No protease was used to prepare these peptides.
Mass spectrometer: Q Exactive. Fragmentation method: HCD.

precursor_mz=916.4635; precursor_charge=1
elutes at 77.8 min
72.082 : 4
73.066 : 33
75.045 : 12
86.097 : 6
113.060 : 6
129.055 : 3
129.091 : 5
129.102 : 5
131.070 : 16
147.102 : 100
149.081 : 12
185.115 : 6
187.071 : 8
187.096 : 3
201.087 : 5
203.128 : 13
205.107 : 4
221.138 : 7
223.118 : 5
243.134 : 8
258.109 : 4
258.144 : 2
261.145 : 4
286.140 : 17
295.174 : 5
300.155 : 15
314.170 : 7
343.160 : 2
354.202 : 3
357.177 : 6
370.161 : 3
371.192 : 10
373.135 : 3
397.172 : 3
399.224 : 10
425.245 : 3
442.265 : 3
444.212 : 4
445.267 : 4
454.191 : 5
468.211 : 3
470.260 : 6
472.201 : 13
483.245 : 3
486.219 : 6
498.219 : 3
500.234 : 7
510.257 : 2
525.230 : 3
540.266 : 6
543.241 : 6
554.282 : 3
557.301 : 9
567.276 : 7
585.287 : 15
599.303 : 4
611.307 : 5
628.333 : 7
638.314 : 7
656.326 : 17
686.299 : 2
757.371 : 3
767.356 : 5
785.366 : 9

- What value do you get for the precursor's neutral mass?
  The m/z less the proton mass (1.00728), all multiplied by 1, is 915.456 Da.

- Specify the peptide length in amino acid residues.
  Its length is 9 residues.

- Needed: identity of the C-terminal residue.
  Leucine or isoleucine (L/I)

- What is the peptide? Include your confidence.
  GEVGELAEL 98%

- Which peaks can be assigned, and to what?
  286.140: b(3)
656.326: b(7)
300.155: internal GEL
585.287: b(6)
472.201: b(5)
371.192: internal GELA
399.224: internal VGEL
785.366: b(8)
187.071: b(2)
243.134: y(2)-H2O
628.333: a(7)
638.314: b(7)-H2O
567.276: b(6)-H2O
314.170: y(3)-H2O
86.097: imm(L/I)
454.191: b(5)-H2O
767.356: b(8)-H2O
445.267: y(4)
72.082: imm(V)
261.145: y(2)
444.212: a(5)
757.371: a(8)
343.160: b(4)
258.144: a(3)

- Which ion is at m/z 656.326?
  m/z 656.326 is labelled b(7), which refers to the first 7 residues (GEVGELA), charge 1+.

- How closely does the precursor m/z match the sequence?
  Since the calculated m/z is 916.4622, the error works out to +1.4 ppm.

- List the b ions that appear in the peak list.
  b2, b3, b4, b5, b6, b7 and b8.

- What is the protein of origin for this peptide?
  dCTP pyrophosphatase 1 (DCTPP1, Q9H773), residues 62 to 70.